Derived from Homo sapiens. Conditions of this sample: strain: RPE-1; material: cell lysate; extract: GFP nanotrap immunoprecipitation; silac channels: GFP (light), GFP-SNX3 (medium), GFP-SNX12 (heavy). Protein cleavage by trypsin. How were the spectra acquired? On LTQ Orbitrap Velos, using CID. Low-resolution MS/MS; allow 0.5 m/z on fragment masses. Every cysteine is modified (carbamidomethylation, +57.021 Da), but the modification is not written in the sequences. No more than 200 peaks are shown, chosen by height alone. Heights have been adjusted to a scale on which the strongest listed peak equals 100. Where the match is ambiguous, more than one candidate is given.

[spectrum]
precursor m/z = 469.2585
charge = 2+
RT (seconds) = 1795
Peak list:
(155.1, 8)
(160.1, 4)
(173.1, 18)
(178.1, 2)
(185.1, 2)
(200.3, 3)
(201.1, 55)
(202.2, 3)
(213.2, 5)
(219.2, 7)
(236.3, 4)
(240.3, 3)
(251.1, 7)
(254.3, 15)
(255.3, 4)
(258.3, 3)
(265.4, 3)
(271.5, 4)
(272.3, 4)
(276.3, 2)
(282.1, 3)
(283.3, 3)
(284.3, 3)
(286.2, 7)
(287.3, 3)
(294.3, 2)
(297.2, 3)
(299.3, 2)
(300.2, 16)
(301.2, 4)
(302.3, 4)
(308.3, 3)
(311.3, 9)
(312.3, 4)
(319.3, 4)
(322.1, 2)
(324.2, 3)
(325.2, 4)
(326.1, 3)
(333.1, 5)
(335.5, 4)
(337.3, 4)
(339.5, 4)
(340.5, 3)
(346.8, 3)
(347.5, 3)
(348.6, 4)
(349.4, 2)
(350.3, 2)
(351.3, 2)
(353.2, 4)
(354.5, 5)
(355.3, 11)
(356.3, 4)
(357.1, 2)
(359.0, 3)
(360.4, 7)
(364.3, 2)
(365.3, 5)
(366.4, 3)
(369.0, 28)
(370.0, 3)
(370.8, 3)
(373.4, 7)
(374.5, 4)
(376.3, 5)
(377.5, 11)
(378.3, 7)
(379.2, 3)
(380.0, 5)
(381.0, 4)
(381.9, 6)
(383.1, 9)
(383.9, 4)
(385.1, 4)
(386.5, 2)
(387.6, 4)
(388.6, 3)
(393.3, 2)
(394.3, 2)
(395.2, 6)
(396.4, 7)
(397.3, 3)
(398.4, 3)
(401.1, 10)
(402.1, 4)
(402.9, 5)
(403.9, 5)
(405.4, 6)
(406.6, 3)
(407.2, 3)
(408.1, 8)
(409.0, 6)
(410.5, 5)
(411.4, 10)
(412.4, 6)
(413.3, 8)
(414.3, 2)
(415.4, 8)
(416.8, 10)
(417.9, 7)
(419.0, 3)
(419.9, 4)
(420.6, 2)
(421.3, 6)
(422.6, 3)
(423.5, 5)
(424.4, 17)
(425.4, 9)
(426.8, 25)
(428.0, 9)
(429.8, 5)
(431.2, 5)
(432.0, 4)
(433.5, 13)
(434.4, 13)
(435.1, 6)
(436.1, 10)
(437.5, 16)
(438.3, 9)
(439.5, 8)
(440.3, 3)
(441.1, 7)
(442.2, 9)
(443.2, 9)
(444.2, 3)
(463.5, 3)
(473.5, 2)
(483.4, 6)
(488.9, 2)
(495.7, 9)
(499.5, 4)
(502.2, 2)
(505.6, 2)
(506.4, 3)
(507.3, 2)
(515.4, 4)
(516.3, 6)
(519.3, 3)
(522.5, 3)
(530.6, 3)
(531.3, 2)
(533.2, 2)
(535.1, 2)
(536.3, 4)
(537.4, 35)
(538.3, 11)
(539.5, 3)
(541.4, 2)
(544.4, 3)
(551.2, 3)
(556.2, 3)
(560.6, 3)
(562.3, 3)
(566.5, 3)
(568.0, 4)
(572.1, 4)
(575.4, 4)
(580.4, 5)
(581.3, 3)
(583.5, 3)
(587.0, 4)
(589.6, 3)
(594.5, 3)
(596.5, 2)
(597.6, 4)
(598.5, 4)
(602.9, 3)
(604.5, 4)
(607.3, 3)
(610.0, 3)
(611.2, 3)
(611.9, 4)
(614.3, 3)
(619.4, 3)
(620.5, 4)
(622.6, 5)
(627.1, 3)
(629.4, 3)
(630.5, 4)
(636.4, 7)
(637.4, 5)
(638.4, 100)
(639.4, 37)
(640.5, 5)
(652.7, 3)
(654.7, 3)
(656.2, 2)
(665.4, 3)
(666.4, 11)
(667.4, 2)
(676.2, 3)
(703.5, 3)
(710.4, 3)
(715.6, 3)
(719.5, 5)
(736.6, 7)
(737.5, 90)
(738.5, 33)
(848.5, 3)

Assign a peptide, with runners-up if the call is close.
1) AEVTAPDVK[+8.0142] - firm

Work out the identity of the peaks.
173.1 a(2) | 201.1 b(2) | 254.3 y(2) | 300.2 b(3) | 383.1 b(4)-H2O | 401.1 b(4) | 537.4 y(5) | 538.3 y(5) iso1 | 638.4 y(6) | 639.4 y(6) iso1 | 666.4 b(7)-H2O | 667.4 b(7)-H2O iso1 | 737.5 y(7) | 738.5 y(7) iso1

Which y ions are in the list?
y2, y5, y6 and y7.